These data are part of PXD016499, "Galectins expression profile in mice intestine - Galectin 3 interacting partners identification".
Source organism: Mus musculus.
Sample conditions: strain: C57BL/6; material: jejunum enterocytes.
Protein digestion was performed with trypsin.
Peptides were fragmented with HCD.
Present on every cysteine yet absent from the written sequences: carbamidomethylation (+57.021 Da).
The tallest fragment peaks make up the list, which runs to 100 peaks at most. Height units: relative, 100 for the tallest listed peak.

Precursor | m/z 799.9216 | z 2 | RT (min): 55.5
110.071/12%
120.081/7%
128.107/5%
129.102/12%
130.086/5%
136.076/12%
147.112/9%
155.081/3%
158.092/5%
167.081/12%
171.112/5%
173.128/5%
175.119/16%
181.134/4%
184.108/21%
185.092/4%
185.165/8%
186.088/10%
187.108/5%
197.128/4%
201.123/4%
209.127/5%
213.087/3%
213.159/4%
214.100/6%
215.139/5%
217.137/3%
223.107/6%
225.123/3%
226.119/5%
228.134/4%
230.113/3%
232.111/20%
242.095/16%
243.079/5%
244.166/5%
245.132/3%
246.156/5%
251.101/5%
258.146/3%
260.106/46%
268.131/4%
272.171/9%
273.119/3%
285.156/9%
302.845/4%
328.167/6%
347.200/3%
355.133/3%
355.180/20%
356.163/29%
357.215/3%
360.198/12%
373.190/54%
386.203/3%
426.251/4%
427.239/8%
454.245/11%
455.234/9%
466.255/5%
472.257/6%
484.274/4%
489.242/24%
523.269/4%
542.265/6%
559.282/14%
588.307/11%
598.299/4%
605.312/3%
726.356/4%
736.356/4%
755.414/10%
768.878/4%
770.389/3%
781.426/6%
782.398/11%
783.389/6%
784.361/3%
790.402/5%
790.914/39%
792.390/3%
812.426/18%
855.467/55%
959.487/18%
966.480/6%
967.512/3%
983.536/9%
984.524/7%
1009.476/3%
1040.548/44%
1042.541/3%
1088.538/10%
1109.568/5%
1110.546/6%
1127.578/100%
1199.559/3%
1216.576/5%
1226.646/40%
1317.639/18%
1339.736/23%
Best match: QMLVSGQGPLVENAR (prob. 0.99)
Formula: C67H115N21O22S
Monoisotopic mass: 1597.8246 Da
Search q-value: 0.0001
Source protein: Haloacid dehalogenase-like hydrolase domain-containing 5 (Hdhd5, Q91WM2)
Precursor neutral mass: 1597.829 Da
Residues the ladder does not order: Q1-M2, G6-Q7, G8-L10
Annotated peaks: y1 (175.12) | y2 (246.16) | y3 (360.20) | y4 (489.24) | y5 (588.31) | y8 (855.47) | y10 (1040.55) | y11 (1127.58) | y12 (1226.65) | y13 (1339.74) | b2 (260.11) | b3 (373.19) | b4 (472.26) | y1-NH3 (158.09) | y7-NH3 (781.43) | y11-H2O (1109.57) | y11-NH3 (1110.55) | y12-NH3++ (605.31) | b2-H2O (242.10) | b2-NH3 (243.08) | b3-H2O (355.18) | b3-NH3 (356.16) | b4-H2O (454.25) | b4-NH3 (455.23) | b5-NH3 (542.27) | b6-H2O (598.30) | b7-H2O (726.36) | b8-NH3 (784.36) | a2 (232.11) | parent-H2O++ (790.91) | internal-GP (155.08) | internal-LV-CO (185.17) | internal-GQ (186.09) | internal-VS (187.11) | internal-LV (213.16) | internal-ML-CO (217.14) | internal-ML (245.13) | internal-SGQ (273.12) | internal-LVSG (357.22)